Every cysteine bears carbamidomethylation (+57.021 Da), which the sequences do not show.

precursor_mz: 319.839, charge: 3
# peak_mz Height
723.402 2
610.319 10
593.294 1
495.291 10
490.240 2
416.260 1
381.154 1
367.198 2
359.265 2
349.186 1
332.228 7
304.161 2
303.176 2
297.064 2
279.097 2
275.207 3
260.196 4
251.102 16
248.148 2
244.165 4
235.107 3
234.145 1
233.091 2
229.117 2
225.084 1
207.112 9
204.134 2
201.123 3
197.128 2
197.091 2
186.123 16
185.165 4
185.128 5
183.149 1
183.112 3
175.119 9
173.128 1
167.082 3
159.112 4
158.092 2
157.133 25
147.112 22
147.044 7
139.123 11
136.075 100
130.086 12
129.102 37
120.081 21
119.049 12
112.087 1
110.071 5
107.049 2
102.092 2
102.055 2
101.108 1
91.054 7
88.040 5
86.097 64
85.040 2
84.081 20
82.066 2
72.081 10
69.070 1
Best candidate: YALDYGKK
Est. probability: 99%
Mods: none | Formula: C45H68N10O13 | Precursor neutral mass: 956.495 Da | Residues whose order the peaks leave open: Y1-A2
Matched peaks: [(136.075, "imm. Y"), (86.097, "imm. L/I"), (129.102, "y1-H2O+"), (157.133, "int. AL-CO"), (147.112, "y1+"), (84.081, "imm. K-NH3"), (186.123, "int. GK"), (251.102, "int. DY-CO"), (130.086, "y1-NH3+"), (610.319, "y5+"), (495.291, "y4+"), (207.112, "a2+"), (332.228, "y3+"), (88.040, "imm. D"), (185.128, "int. AL"), (235.107, "b2+"), (201.123, "int. LD-CO"), (275.207, "y2+"), (723.402, "y6+"), (279.097, "int. DY"), (229.117, "int. LD"), (248.148, "y4++"), (349.186, "int. YGK"), (101.108, "imm. K"), (593.294, "y5-NH3+")]

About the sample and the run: The material is from Schistosoma mansoni. Adult worms perfused from mice at 45 days, fixed in RNAlater, microdissected; sonicated, RapiGest denaturation, reduction/alkylation, trypsin digestion; nano-LC-MS/MS DDA on Q Exactive HF, Orbitrap Fusion (CID/HCD) or Q Exactive (geLC). Conditions of this sample: material: male posterior third (back end); time: adult, 45 days after mouse infection; sex: male. Digestion was done with trypsin.